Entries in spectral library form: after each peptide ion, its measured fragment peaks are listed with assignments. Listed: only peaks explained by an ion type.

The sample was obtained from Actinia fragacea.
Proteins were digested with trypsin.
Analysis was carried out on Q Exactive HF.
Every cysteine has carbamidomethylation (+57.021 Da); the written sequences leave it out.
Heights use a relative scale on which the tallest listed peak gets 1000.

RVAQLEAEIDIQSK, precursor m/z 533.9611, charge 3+
101.071  339 [imm(Q)]
102.055  687 [imm(E)]
120.081  678 [b2-17(2+)]
129.102  555 [y1-18]
147.112  235 [y1]
173.091  164 [y3-17(2+)]
201.086  221 [internal-EA]
201.123  250 [internal-ID-28]
229.118  128 [internal-ID]
234.144  316 [y2]
327.213  178 [b3]
344.193  135 [y3-18]
345.175  139 [y3-17]
362.203  278 [y3]
455.271  1000 [b4]
475.286  331 [y4]
540.359  282 [a5]
568.355  771 [b5]
590.312  562 [y5]
669.402  152 [a6]
697.397  617 [b6]
703.396  397 [y6]
768.434  254 [b7]
832.439  241 [y7]
897.478  349 [b8]
903.473  306 [y8]
Match confidence: 99%

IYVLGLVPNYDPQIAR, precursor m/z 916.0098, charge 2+
136.075  53 [imm(Y)]
175.118  30 [y1]
213.159  27 [internal-VL]
249.159  91 [a2]
263.138  23 [internal-YV]
270.180  55 [internal-VLG]
277.154  252 [b2]
284.196  83 [internal-LGL]
376.222  166 [b3]
383.264  80 [internal-VLGL]
433.243  83 [internal-YVLG]
489.305  20 [b4]
490.191  21 [internal-PNYD]
518.332  77 [a5]
537.271  36 [y9(2+)]
546.326  194 [b5]
567.321  19 [y5-17]
584.349  651 [y5]
631.415  55 [a6]
659.410  101 [b6]
1056.508  28 [y9-17]
1073.534  1000 [y9]
1172.601  170 [y10]
1285.685  48 [y11]
1342.707  172 [y12]
1455.789  54 [y13]
Match confidence: 99%

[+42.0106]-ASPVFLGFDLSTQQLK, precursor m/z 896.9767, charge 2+
120.081  79 [imm(F)]
129.102  47 [y1-18]
130.086  45 [y1-17]
147.112  100 [y1]
169.133  253 [internal-PV-28]
197.128  238 [internal-PV]
260.196  57 [y2]
280.128  232 [b3-18]
284.158  96 [internal-SPV]
298.139  390 [b3]
344.195  280 [internal-PVF]
369.212  171 [a4]
370.243  54 [y3-18]
371.227  50 [y3-17]
379.196  78 [b4-18]
388.254  108 [y3]
397.206  879 [b4]
431.227  93 [internal-SPVF]
457.279  56 [internal-PVFL]
499.286  57 [y4-17]
516.313  82 [y4]
544.273  350 [b5]
617.359  135 [y5]
657.358  57 [b6]
704.390  235 [y6]
714.379  46 [b7]
817.474  172 [y7]
932.501  217 [y8]
1079.569  216 [y9]
1119.568  43 [y10-17]
1136.590  1000 [y10]
1249.674  344 [y11]
1396.743  276 [y12]
Match confidence: 99%

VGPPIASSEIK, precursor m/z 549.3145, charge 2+
102.055  74 [imm(E)]
127.086  237 [internal-GP-28]
129.102  410 [a2]
130.086  126 [y1-17]
147.112  263 [y1]
155.081  191 [internal-GP]
260.196  182 [y2]
422.741  270 [y8(2+)]
471.267  1000 [y9(2+)]
563.299  94 [y5]
634.338  250 [y6]
747.421  142 [y7]
844.474  866 [y8]
998.549  143 [y10]
Match confidence: 99%

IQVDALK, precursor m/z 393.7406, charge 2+
129.102  1000 [y1-18]
130.086  205 [y1-17]
147.112  393 [y1]
215.102  82 [internal-VD]
225.123  174 [b2-17]
242.149  305 [b2]
260.196  194 [y2]
286.139  405 [internal-VDA]
328.191  118 [y6-18(2+)]
331.233  321 [y3]
414.197  120 [internal-QVDA]
446.260  283 [y4]
509.268  61 [b5-18]
527.279  62 [b5]
545.327  855 [y5]
655.374  173 [y6-18]
656.359  607 [y6-17]
673.385  598 [y6]
Match confidence: 99%